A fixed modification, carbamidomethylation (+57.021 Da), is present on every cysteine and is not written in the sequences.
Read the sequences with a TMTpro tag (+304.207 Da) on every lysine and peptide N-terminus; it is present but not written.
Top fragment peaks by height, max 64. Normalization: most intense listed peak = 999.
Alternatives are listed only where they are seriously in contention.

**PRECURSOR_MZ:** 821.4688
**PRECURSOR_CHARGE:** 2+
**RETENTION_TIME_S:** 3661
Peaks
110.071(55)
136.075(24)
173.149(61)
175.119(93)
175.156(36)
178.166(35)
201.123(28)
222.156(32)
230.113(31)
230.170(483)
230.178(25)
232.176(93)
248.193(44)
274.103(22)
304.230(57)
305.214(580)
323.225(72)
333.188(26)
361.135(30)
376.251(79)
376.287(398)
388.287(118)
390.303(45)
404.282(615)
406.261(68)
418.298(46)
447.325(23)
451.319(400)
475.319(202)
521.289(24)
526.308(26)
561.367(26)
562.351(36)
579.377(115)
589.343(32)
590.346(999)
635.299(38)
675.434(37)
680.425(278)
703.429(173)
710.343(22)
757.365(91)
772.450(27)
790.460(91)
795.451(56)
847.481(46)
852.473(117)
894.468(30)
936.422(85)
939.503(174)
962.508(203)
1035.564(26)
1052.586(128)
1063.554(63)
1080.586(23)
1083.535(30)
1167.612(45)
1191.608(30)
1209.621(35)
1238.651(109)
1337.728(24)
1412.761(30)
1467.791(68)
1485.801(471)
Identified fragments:
590.346	b3
404.282	b1
305.214	tag ion
451.319	y1
376.287	a1
680.425	y3
962.508	b7
475.319	b2
939.503	y6
703.429	b4
1052.586	y7
852.473	y5
579.377	y2
1238.651	y9
790.460	b5
1063.554	b8
795.451	y4
847.481	b6
1167.612	y8
675.434	a4
562.351	a3
230.113	int TQ
361.135	int SGDT
1191.608	b9
201.123	int IS
772.450	b5-H2O
1035.564	y7-NH3
561.367	y2-H2O
447.325	a2
274.103	int GDT
Best match: VADISGDTQK [almost certain]
Modified residues: only the fixed ones | Theoretical neutral mass: 1640.9230 Da | Mass error: +0.0 ppm | Cleavages seen: 9 of 9 | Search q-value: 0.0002 | Taxon: Mus musculus | Precursor neutral mass: 1640.923 Da

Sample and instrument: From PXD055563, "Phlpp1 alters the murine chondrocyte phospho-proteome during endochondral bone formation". Species: Mus musculus. Recorded for this sample: material: chondrocytes; extract: total protein (unenriched); fraction: 01. Digest: trypsin. The mass spectrometer was Orbitrap Fusion Lumos.